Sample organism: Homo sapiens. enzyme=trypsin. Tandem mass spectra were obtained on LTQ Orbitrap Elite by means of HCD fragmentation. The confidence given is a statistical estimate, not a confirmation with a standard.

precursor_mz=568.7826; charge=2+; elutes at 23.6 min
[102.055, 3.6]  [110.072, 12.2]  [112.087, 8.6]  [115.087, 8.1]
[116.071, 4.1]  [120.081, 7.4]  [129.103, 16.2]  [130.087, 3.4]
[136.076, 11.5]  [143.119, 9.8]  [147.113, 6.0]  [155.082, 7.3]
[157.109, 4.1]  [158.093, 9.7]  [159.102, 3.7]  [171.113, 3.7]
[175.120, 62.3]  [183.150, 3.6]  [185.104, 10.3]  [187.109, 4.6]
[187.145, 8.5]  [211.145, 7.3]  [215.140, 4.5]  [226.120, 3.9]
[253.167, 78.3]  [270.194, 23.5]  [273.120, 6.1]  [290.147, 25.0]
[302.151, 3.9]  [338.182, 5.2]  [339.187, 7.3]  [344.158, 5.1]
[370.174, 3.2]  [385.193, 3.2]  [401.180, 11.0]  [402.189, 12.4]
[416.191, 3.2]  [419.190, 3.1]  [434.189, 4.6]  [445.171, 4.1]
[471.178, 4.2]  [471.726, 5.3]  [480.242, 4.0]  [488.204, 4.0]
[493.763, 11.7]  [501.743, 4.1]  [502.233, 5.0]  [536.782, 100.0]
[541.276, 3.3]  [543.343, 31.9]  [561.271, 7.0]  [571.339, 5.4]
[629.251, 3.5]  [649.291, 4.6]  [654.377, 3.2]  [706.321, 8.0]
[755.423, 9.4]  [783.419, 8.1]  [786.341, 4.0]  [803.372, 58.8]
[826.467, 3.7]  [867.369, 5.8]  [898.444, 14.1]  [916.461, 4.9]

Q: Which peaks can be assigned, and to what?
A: [(536.78, "parent-64^2"), (253.17, "b2-17"), (175.12, "y1"), (803.37, "y7-64"), (543.34, "a5"), (290.15, "y2"), (270.19, "b2"), (898.44, "b8-64"), (402.19, "y7-64^2"), (401.18, "y3-18"), (158.09, "y1-17"), (112.09, "imm. R-17"), (783.42, "b7-64"), (706.32, "y6-64"), (120.08, "imm. F"), (273.12, "y2-17"), (867.37, "y7"), (571.34, "b5"), (434.19, "y7^2"), (157.11, "y1-18"), (302.15, "internal PGF"), (102.06, "imm. E"), (654.38, "b6-64"), (419.19, "y3")]

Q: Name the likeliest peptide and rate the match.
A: LRPGFM[+15.9949]EDR - 99%